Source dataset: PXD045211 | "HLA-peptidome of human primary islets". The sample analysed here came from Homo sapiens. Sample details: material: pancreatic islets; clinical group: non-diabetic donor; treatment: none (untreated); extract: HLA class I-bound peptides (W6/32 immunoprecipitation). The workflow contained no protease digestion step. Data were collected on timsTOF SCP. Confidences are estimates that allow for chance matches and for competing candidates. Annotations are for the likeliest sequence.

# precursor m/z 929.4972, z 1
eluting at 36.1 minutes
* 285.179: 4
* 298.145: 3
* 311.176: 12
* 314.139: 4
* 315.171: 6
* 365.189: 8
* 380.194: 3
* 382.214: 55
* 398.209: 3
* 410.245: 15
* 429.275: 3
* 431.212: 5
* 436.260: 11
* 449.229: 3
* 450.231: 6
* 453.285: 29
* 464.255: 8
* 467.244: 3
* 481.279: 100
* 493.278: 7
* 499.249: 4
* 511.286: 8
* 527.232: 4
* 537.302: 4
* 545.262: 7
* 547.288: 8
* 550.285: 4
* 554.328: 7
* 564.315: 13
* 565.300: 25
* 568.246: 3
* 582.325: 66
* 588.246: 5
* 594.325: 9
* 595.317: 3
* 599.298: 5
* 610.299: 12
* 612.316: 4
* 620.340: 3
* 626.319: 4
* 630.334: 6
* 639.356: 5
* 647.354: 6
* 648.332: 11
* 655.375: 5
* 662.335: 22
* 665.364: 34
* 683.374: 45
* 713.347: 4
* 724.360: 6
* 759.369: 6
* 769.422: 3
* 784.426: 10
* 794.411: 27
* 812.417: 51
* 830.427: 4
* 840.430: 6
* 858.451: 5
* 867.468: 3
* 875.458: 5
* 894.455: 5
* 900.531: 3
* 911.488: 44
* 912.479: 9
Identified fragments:
- 449.229: y4
- 662.335: y6 +NV
- 858.451: y8 +PV
- 382.214: b4
- 481.279: b5 +V
- 582.325: b6 +T
- 683.374: b7 +T
- 812.417: b8 +E
- 431.212: y4-H2O
- 365.189: b4-NH3
- 464.255: b5-NH3
- 564.315: b6-H2O
- 565.300: b6-NH3
- 665.364: b7-H2O
- 794.411: b8-H2O
- 453.285: a5
- 554.328: a6
- 655.375: a7
- 784.426: a8
- 911.488: prec-H2O
- 912.479: prec-NH3
- 311.176: internal PVN
- 315.171: internal NVT
- 410.245: internal PVNV
- 511.286: internal PVNVT
Ranked matches:
#1 APVNVTTEV (99%)
Modifications: none; Formula: C40H68N10O15; Calculated mass: 928.4866 Da; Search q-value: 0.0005; Measured neutral mass: 928.490 Da; Order not shown by the fragments: P2-V3